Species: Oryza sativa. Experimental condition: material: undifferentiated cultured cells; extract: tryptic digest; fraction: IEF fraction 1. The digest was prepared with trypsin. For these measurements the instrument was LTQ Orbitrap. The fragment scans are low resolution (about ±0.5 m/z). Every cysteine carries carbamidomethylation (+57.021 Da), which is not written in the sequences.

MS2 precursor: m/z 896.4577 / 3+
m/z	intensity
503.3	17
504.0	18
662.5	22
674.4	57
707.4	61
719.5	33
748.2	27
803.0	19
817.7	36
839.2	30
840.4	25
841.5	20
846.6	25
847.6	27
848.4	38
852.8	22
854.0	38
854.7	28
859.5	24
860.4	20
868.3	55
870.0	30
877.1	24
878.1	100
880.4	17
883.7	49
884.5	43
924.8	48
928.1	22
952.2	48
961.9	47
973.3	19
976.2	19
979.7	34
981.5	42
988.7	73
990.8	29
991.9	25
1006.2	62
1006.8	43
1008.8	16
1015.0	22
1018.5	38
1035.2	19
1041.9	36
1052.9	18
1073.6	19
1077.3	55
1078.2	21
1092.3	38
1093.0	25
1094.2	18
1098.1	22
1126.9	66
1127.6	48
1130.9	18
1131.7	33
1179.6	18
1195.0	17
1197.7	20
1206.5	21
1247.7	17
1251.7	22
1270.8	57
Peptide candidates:
  ANLQDLAILTGGEVITEELGM(ox)NLEK (confidence 99%)
Molecular formula: C115H195N29O42S
Monoisotopic mass: 2686.3735 Da
Precursor mass error: -8.3 ppm
Explained intensity: 19%
Bond coverage: 11 of 24
Stretches of unproven order: A1-N2, Q4-D5, L6-A7, T10-I15, T16-E17, E18-L19, G20-M21, N22-L23, E24-K25
Ion assignments:
503.3	17	y(4)
504.0	18	none
662.5	22	none
674.4	57	none
707.4	61	y(6)
719.5	33	none
748.2	27	none
803.0	19	none
817.7	36	none
839.2	30	none
840.4	25	none
841.5	20	none
846.6	25	none
847.6	27	none
848.4	38	none
852.8	22	none
854.0	38	none
854.7	28	none
859.5	24	none
860.4	20	none
868.3	55	y(16)(2+)
870.0	30	b(17)(2+)
877.1	24	none
878.1	100	none
880.4	17	none
883.7	49	none
884.5	43	none
924.8	48	y(17)(2+)
928.1	22	none
952.2	48	none
961.9	47	none
973.3	19	none
976.2	19	none
979.7	34	none
981.5	42	y(18)(2+)
988.7	73	none
990.8	29	none
991.9	25	none
1006.2	62	none
1006.8	43	none
1008.8	16	none
1015.0	22	none
1018.5	38	none
1035.2	19	none
1041.9	36	none
1052.9	18	none
1073.6	19	y(20)(2+)
1077.3	55	none
1078.2	21	none
1092.3	38	none
1093.0	25	b(21)(2+)
1094.2	18	none
1098.1	22	none
1126.9	66	none
1127.6	48	none
1130.9	18	none
1131.7	33	none
1179.6	18	y(10)
1195.0	17	y(22)(2+)
1197.7	20	b(23)-H2O(2+)
1206.5	21	b(23)(2+)
1247.7	17	none
1251.7	22	y(23)(2+)
1270.8	57	none